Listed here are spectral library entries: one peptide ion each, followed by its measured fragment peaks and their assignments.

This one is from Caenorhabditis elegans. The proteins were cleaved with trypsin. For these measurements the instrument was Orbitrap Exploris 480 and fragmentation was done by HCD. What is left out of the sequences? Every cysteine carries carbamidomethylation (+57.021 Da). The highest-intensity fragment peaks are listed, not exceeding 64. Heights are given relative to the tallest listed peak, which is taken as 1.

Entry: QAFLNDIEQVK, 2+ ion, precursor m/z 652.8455
120.0801 1.000 <immonium F>
127.0855 0.099
129.0650 0.101
129.1017 0.269 <y1-H2O>
130.0863 0.136 <y1-NH3>
136.0752 0.958
147.1120 0.344 <y1>
155.0813 0.231
156.0754 0.419
169.1330 0.521
171.1122 0.104
172.1076 0.353 <a2>
173.1283 0.110
175.1188 0.121
182.0918 0.180 <b2-H2O>
185.1647 0.094
186.1231 0.176
191.1177 0.110
197.1277 0.223
200.1018 0.341 <b2>
201.1227 0.144
202.0825 0.107
209.1019 0.132
219.1119 0.119
221.1271 0.137
228.1338 0.141
233.1645 0.151
283.1390 0.145
298.1384 0.198
329.1599 0.106 <b3-H2O>
330.1450 0.105 <b3-NH3>
335.1344 0.094
337.1615 0.091
343.1570 0.144 <LND internal>
347.1706 0.259 <b3>
386.1793 0.357
457.2204 0.146
503.2788 0.144 <y4>
525.2446 0.385
575.7687 0.111
585.2781 0.274
600.2654 0.095
616.3706 0.122 <y5>
625.2541 0.092
643.8360 0.444 <precursor-H2O++>
671.3097 0.121 <b6-H2O>
684.3433 0.411
731.3885 0.245 <y6>
740.2736 0.233
778.3669 0.162
788.4027 0.124
797.4261 0.120
822.9187 0.091
823.3871 0.122
845.4388 0.616 <y7>
853.3615 0.322
876.4910 0.142
952.4415 0.110
958.5101 0.260 <y8>
960.4987 0.099
989.5761 0.146
1049.4774 0.233
1105.5906 0.278 <y9>
1150.5535 0.094
Match confidence: 99%

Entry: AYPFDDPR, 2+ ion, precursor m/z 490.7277
120.0800 0.115 <immonium F>
129.1016 0.124
130.0858 0.020
136.0750 0.315 <immonium Y>
147.1124 0.058
173.1279 0.074
175.1177 0.096 <y1>
183.1127 0.028
185.1641 0.052
187.1428 0.140
190.4827 0.021
201.1218 0.040
207.1119 0.287 <a2>
208.1124 0.026
213.1585 0.029
215.1380 0.038
217.1331 0.091 <PF-CO internal>
221.1288 0.025
227.0633 0.018
235.1103 0.032
245.1271 0.055 <PF internal>
255.1433 0.021 <y2-NH3>
257.1602 0.024
258.1438 0.051
259.0052 0.019
260.1956 0.022
261.1223 0.020 <YP internal>
272.1704 1.000 <y2>
360.1542 0.034 <PFD internal>
373.6763 0.062 <y6++>
475.1786 0.343 <PFDD internal>
502.2219 0.024 <y4>
565.4731 0.018
593.0388 0.020
593.3279 0.043
628.8463 0.023
649.2902 0.105 <y5>
739.4415 0.067
746.3389 0.236 <y6>
764.3598 0.029
765.3563 0.099
779.3744 0.040
Match confidence: 99%

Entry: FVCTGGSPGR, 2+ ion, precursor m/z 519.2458
120.0801 0.544 <immonium F>
129.1013 0.062
133.0423 0.264 <immonium C(cam)>
136.0750 0.047
147.1117 0.044
155.0802 0.045 <PG internal>
157.1078 0.037 <y1-H2O>
158.0917 0.056 <y1-NH3>
169.1004 0.025
171.0757 0.052
173.1291 0.041
175.1179 0.433 <y1>
189.0690 0.030
201.1223 0.046
219.1480 0.803 <a2>
232.0913 0.104
234.0895 0.082 <CT-CO internal>
234.1425 0.046
247.1425 0.144 <b2>
260.1057 0.031 <VC internal>
261.9389 0.033
262.0842 0.063 <CT internal>
271.1761 0.134
288.1996 0.039
299.1714 0.060
307.1530 0.036 <y7-H2O++>
312.1642 0.052 <y3-NH3>
317.1798 0.091
327.1661 0.097
329.1914 0.106 <y3>
341.6650 0.059
345.1762 0.066
358.2053 0.077
387.1671 0.054 <y8-H2O++>
396.1762 0.111 <y8++>
407.1720 0.080 <b3>
416.2199 0.032 <y4>
473.2484 0.073 <y5>
484.2499 0.064
489.2724 0.076
501.2835 0.124
502.2598 0.261
511.2770 0.075
525.2656 0.063
530.2664 0.474 <y6>
588.8170 0.032
631.3129 0.531 <y7>
682.3230 0.100
773.3251 0.039 <y8-H2O>
791.3417 1.000 <y8>
Match confidence: 99%

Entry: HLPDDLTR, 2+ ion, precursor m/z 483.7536
120.0801 0.111
129.1015 0.079
130.0856 0.021
136.0750 0.018
138.0655 0.039
143.1167 0.010
147.1121 0.023
166.0599 0.014
173.1276 0.040
175.1181 0.076 <y1>
178.1329 0.053
201.1220 0.016
206.1277 0.021
215.1386 0.010 <LT internal>
223.1541 0.620 <a2>
233.1637 0.084
234.1452 0.010
240.1319 0.011
251.1488 0.482 <b2>
261.1580 0.015
285.1332 0.011
328.1117 0.020 <PDD internal>
358.6803 0.025 <y6++>
389.2490 0.074 <y3>
409.2084 0.011
414.2468 0.012
441.1912 0.010
474.7379 0.011
475.7261 0.012
478.2417 0.016
504.2776 0.095 <y4>
529.2582 0.012
578.2529 0.010 <b5>
619.2982 0.022 <y5>
643.3112 0.066
667.3028 0.010
698.3410 0.012 <y6-H2O>
699.3283 0.025 <y6-NH3>
707.3090 0.081
716.3535 1.000 <y6>
747.3517 0.016
766.3749 0.023
829.4387 0.103 <y7>
856.4564 0.011
Match confidence: 99%

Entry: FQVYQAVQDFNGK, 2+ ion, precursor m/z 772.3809
120.0802 0.537 <immonium F>
147.1130 0.110 <y1>
165.1018 0.319
170.7896 0.098
194.5189 0.096
208.0603 0.114
259.1079 0.146 <b2-NH3>
276.1334 1.000 <b2>
283.6397 0.092
339.1464 0.114
368.2013 0.099
375.2002 0.376 <b3>
580.2662 0.153 <y5>
707.4017 0.109
708.3284 0.207 <y6>
807.4069 0.186 <y7>
878.4339 0.406 <y8>
1006.5104 0.164 <y9>
1089.5049 0.125
1169.5463 0.267 <y10>
1185.7817 0.136
1235.0563 0.156
1268.6068 0.253 <y11>
1269.6357 0.195
Match confidence: 99%

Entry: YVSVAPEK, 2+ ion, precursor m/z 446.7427
120.0800 0.454
120.0902 0.031
129.0655 0.026
129.1015 0.201 <y1-H2O>
129.1124 0.030
130.0860 0.049 <y1-NH3>
131.0811 0.027
131.1172 0.028
136.0748 1.000 <immonium Y>
142.0853 0.034
143.0816 0.030
143.1181 0.061
147.1119 0.190 <y1>
158.0923 0.041
159.0756 0.054
159.1127 0.044 <VS-CO internal>
170.0575 0.026
171.0757 0.030
173.1274 0.064
175.1184 0.151
187.1071 0.035 <VS internal>
199.1793 0.040
204.1337 0.074
215.1388 0.027
219.1478 0.270
227.1018 0.072 <PE internal>
234.1432 0.036
235.1425 0.780 <a2>
235.1712 0.050
245.1232 0.042
246.1805 0.028
247.1445 0.043
258.1451 0.045 <y2-H2O>
263.1374 0.121 <b2>
272.1971 0.065
315.1686 0.034
319.1652 0.028
348.1855 0.051
355.1961 0.043 <y3-H2O>
373.2061 0.563 <y3>
373.2621 0.043
406.2307 0.031
408.2323 0.031
429.2393 0.044
444.2420 0.183 <y4>
451.2475 0.035
503.2953 0.029
518.2921 0.094
529.3063 0.050
543.3109 0.056 <y5>
593.3057 0.034
594.2899 0.038
628.3358 0.042
629.3236 0.139
630.3418 0.606 <y6>
646.3505 0.110
652.3047 0.095
664.3263 0.051
668.2891 0.029
729.4120 0.098 <y7>
745.4189 0.034
760.3358 0.032
780.3708 0.039
908.3099 0.031
Match confidence: 99%